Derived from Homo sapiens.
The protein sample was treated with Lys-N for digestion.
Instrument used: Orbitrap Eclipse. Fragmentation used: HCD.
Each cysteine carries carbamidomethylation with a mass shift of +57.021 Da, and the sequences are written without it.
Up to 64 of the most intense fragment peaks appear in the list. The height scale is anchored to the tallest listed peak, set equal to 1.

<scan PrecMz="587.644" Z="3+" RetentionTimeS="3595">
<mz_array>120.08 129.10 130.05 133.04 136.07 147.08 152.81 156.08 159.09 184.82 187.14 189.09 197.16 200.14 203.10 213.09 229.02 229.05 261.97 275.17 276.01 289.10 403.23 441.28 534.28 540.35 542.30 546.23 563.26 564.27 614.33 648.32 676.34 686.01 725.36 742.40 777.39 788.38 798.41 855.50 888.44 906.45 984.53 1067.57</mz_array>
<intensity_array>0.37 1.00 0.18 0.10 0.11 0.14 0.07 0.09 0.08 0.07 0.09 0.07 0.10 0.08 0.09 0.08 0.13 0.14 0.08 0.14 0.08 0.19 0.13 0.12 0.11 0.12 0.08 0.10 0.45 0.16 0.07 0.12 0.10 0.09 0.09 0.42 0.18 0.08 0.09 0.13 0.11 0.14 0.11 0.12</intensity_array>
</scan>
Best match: KQALVSDLETICGAKQ, probability 99%
Modified residues: only the fixed ones
Calculated monoisotopic mass: 1759.9138 Da
Intensity explained: 50%
Bond coverage: 10 of 15
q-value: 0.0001
Source protein: Tripartite motif-containing protein 3 (TRIM3, O75382)
Species: Homo sapiens
Order taken from the database: K1-L4, S6-D7, G13-A14
Fragment assignments: 120.08 (b2-H2O++); 130.05 (y1-NH3); 133.04 (Imm-C(cam)); 147.08 (y1); 200.14 (int(AK)); 275.17 (y2); 289.10 (int(CGA)); 403.23 (y4); 441.28 (b4); 534.28 (b10-H2O++); 540.35 (b5); 546.23 (y5-NH3); 563.26 (y5); 676.34 (y6); 742.40 (b7); 777.39 (y7); 855.50 (b8); 984.53 (b9); 1067.57 (b10-H2O)